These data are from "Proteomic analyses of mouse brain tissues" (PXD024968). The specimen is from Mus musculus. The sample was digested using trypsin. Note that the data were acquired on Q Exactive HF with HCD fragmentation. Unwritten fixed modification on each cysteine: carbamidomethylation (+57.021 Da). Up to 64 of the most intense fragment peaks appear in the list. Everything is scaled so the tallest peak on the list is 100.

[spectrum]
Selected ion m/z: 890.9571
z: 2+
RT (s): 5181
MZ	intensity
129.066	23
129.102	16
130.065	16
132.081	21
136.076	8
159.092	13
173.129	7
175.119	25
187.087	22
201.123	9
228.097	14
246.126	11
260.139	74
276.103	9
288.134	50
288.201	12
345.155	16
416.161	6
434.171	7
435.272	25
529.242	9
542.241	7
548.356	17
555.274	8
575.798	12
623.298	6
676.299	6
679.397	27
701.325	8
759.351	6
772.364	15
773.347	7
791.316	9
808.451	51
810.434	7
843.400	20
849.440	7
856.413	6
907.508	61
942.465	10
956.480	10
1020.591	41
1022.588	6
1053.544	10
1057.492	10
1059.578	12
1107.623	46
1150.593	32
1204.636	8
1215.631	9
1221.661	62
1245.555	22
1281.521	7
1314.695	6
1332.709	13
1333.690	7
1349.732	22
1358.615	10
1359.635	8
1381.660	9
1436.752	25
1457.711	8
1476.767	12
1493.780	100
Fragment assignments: y1 (175.119), y2 (288.201), y3 (435.272), y4 (548.356), y5 (679.397), y7 (907.508), y8 (1020.591), y9 (1107.623), y10 (1221.661), y11 (1349.732), y12 (1436.752), y13 (1493.780), b2 (288.134), b3 (345.155), y10-NH3 (1204.636), y11-NH3 (1332.709), b5-H2O (542.241), a2 (260.139), internal-SL-CO (173.129), internal-SL (201.123), immonium W (159.092)
Top candidate: TWGSQNSLVEMLFLR
Posterior probability: 0.99
Chemical formula: C80H125N21O23S; Monoisotopic mass: 1779.8978 Da; Error: +1.0 ppm; Explained intensity: 56%; Cleavages seen: 12 of 14; Protein match: Ryanodine receptor 1 (Ryr1, E9PZQ0); Residues: 1277-1291; Measured neutral mass: 1779.900 Da; Residues the ladder does not order: T1-W2, V9-E10